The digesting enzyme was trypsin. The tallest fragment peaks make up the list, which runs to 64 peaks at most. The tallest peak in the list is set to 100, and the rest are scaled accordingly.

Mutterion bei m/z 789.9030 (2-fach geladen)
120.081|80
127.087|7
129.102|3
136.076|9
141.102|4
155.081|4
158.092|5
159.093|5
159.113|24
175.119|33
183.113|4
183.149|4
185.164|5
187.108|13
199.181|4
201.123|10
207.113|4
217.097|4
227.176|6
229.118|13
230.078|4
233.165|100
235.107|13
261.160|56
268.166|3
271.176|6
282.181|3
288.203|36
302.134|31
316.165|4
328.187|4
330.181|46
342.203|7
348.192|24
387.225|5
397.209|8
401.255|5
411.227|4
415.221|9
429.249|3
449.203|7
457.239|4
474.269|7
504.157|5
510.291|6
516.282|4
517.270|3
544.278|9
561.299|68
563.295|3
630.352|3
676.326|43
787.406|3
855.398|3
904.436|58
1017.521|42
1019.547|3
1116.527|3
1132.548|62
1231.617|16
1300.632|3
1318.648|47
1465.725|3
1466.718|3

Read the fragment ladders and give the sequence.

Given a precursor m/z of 789.9030 and a charge of 2+, the neutral mass equals 1577.791 Da.

The y ladder begins at 19.018 (water plus a proton) and is read from the C-terminus:
y1 175.119: +156.101 = R
y2 288.203: +113.084 = L/I
y? 474.269: +186.066 = a gap, perhaps W, or A + D, or E + G
y? 561.299: +87.030 = S
y? 676.326: +115.027 = D
y? 904.436: +228.110 = a gap, perhaps D + L/I, or E + V, or M + P
y? 1017.521: +113.085 = L/I
y? 1132.548: +115.027 = D
y? 1231.617: +99.069 = V
y? 1318.648: +87.031 = S
y? 1465.725: +147.077 = F
Intact peptide (MH+) less the final y ion: 113.07 = L/I

b ions in order from the N-terminus, measured from a proton (1.007):
b2 261.160: +260.153 = a gap, perhaps F + L/I
b3 348.192: +87.032 = S

Together the steps give LFSVDL[228.110]DS[186.066]LR, with each open stretch written as its mass. Leu and Ile weigh the same, so both are written L.

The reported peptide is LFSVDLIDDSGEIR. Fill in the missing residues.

ID weighs 228.111, for the gap of 228.110.
GE weighs 186.064, for the gap of 186.066.
Its calculated mass is 1577.794 Da, and the precursor gives 1577.791.

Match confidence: 99%
Assignments:
- y1, 175.119
- y2, 288.203
- y4, 474.269
- y5, 561.299
- y6, 676.326
- y8, 904.436
- y9, 1017.521
- y10, 1132.548
- y11, 1231.617
- y12, 1318.648
- y13, 1465.725
- b2, 261.160
- b3, 348.192
- y1-NH3, 158.092
- y2-NH3, 271.176
- y4-NH3, 457.239
- y12-H2O, 1300.632
- b3-H2O, 330.181
- b4-H2O, 429.249
- b5-H2O, 544.278
- a2, 233.165
- int SV-CO, 159.113
- int SV, 187.108
- int LI-CO, 199.181
- int DL-CO, 201.123
- int FS-CO, 207.113
- int FS-H2O, 217.097
- int LI, 227.176
- int DL, 229.118
- int FS, 235.107
- int SVD, 302.134
- int VDL, 328.187
- int DLI, 342.203
- int SVDL, 415.221
- int FSVD, 449.203
- imm F, 120.081
- y13 13C, 1466.718